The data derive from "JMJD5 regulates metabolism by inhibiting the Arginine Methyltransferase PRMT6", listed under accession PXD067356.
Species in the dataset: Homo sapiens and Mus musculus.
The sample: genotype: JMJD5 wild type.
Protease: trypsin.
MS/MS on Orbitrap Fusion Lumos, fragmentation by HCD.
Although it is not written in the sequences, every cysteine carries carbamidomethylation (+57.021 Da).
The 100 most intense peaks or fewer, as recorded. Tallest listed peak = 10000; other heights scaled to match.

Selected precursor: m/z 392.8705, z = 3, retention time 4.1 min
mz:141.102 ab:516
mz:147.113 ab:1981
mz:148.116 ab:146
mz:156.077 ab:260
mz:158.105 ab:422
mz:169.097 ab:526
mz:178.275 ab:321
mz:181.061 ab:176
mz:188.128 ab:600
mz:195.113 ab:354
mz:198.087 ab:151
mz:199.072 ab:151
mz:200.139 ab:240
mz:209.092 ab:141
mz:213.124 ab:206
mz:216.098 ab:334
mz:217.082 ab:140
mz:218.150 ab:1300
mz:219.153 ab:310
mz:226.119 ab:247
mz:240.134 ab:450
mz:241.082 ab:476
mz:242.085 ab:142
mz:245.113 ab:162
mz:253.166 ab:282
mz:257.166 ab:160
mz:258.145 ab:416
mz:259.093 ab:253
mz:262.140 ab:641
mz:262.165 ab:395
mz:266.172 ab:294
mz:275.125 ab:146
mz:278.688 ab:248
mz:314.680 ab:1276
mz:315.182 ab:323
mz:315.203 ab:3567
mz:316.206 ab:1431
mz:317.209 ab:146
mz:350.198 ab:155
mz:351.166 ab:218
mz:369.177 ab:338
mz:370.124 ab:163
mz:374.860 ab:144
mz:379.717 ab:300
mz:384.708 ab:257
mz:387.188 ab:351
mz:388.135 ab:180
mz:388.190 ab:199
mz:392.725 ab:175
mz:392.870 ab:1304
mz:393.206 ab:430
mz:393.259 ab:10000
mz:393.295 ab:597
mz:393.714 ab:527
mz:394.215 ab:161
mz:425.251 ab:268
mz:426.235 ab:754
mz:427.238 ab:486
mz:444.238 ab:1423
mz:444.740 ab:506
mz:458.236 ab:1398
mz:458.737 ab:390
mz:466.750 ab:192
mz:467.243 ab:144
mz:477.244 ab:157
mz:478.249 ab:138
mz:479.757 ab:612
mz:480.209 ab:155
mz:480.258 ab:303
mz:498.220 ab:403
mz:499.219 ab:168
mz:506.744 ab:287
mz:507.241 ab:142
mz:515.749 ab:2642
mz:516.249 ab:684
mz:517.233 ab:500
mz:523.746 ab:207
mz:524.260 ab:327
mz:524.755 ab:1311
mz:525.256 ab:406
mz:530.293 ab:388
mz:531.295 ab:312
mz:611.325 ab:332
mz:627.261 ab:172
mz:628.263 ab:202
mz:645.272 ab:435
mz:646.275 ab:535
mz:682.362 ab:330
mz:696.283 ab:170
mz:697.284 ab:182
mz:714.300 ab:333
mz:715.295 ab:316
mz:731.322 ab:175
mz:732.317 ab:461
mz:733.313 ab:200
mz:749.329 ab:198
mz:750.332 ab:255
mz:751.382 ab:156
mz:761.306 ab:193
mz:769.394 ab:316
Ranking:
1. IRSRDASEDK: 99%
PTMs: none | Calculated mass: 1175.5895 Da | Protein match: Nuclear cap-binding protein subunit 3 (NCBP3, Q53F19) | Location: 187-196 | Protein's organism: Homo sapiens | Measured neutral mass: 1175.590 Da
Labelled peaks:
b9²⁺: 515.749
y1: 147.113
b8²⁺: 458.236
prec³⁺: 392.870
b5²⁺: 314.680
b9²⁺ isotope: 516.249
y2: 262.140
prec³⁺ isotope: 393.206
b8²⁺ isotope: 458.737
b5-NH3: 611.325
b6-NH3: 682.362
b5²⁺ isotope: 315.182
b7-NH3: 769.394
b9-H2O²⁺: 506.744
b2-NH3: 253.166
b7-H2O²⁺: 384.708
y9-NH3²⁺: 523.746
y2-NH3: 245.113
b4²⁺: 257.166
b6²⁺: 350.198
y1 isotope: 148.116
b9-H2O²⁺ isotope: 507.241